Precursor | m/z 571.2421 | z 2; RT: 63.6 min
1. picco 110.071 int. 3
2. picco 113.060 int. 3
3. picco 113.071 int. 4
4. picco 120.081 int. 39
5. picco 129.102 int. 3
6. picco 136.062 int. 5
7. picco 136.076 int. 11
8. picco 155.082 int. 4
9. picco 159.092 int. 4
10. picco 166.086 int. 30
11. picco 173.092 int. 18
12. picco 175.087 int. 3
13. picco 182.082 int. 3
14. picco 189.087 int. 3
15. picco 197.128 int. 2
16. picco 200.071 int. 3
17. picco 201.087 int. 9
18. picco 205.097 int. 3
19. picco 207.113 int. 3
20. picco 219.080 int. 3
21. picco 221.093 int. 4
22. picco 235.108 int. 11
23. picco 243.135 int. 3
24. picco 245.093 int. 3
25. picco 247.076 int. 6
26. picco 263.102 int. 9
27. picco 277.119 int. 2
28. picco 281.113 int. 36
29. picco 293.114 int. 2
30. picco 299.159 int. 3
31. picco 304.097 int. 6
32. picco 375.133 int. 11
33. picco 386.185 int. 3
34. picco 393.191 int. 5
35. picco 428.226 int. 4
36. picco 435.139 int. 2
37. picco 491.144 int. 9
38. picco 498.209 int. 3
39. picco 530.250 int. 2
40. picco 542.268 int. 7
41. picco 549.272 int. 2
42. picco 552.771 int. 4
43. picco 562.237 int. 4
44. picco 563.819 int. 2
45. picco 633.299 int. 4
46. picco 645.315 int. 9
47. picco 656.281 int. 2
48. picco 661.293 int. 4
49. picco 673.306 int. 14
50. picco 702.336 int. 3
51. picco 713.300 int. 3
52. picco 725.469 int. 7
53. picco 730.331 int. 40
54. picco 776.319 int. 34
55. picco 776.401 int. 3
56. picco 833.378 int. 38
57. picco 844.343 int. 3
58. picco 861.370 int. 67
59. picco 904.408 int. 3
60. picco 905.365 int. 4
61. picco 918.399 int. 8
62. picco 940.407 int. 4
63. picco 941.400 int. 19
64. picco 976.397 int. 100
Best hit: AEARNMGMDF
Conf.: 99%
Formula: C46H72N14O16S2 | Monoisotopic mass: 1140.4692 Da | Intensity explained: 70% | Bonds covered: 7 of 9 | Measured neutral mass: 1140.470 Da | Residues the ladder does not order: A1-E2, A3-R4
Peaks accounted for:
976.397,b(9)+
861.370,b(8)+
730.331,b(7)+
120.081,imm F
833.378,a(8)+
281.113,y(2)+
166.086,y(1)+
941.400,y(8)+
173.092,a(2)+
673.306,b(6)+
201.087,b(2)+
263.102,y(2)-H2O+
645.315,a(6)+
542.268,b(5)+
247.076,int. MD
304.097,int. GMD
428.226,b(4)+
562.237,parent-H2O++
713.300,b(7)-NH3+
844.343,b(8)-NH3+
702.336,a(7)+
219.080,int. MD-CO
656.281,b(6)-NH3+
435.139,int. MGMD

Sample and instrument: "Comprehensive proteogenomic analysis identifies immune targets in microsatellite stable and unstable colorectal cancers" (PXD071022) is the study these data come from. Derived from Homo sapiens. Conditions of this sample: material: primary tumor tissue (sigmoid colon); clinical group: colon adenocarcinoma; extract: HLA class I peptides (W6/32 immunoprecipitation). No digest: the peptides were measured without adding a protease. The experiment used Orbitrap Ascend as its mass spectrometer.